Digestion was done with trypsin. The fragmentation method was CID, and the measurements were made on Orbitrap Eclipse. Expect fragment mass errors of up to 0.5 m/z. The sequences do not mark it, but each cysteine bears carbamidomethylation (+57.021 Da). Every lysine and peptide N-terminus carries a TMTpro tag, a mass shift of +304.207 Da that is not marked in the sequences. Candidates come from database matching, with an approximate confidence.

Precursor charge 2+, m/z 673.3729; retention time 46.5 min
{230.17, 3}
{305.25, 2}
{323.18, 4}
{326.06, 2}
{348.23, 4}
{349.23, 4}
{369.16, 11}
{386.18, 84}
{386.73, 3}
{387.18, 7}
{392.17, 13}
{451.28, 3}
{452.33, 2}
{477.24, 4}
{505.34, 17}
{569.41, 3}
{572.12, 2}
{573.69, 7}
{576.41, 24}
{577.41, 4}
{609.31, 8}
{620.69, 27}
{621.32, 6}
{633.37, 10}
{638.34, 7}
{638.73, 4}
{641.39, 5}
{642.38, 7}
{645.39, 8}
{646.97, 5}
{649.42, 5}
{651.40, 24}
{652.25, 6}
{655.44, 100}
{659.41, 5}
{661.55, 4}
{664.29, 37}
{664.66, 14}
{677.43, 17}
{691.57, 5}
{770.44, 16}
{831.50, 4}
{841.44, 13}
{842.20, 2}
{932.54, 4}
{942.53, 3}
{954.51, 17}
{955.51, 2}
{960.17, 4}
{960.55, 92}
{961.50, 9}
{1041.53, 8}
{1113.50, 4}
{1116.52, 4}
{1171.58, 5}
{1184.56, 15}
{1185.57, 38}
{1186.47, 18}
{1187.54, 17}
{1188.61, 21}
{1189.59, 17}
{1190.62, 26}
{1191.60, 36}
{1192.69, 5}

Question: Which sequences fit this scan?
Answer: SLATPGEPGGR (prob. 99%)

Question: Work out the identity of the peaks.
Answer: y(4)+ (386.18) | y(8)+ (770.44) | y(9)+ +A (841.44) | y(10)+ +L (954.51) | b(1)+ +S (392.17) | b(2)+ +L (505.34) | b(3)+ +A (576.41) | b(4)+ +T (677.43) | b(6)+ +PG (831.50) | b(7)+ +E (960.55) | b(10)+ +PGG (1171.58) | y(4)-NH3+ (369.16) | y(7)-H2O+ (651.40) | b(4)-H2O+ (659.41) | b(7)-H2O+ (942.53) | a(4)+ (649.42) | a(7)+ (932.54) | prec-H2O++ (664.29) | b(3)+ iso1 (577.41) | y(10)+ iso1 (955.51) | b(7)+ iso1 (961.50)

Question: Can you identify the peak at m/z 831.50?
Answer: m/z 831.50 is assigned as b(6)+, that is, the first 6 residues (SLATPG), charge 1+.

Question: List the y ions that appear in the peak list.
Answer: y4, y8, y9 and y10.

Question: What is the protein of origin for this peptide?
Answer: Transcriptional regulator (KY5_7373c, A0A291QL18), residues 309 to 319.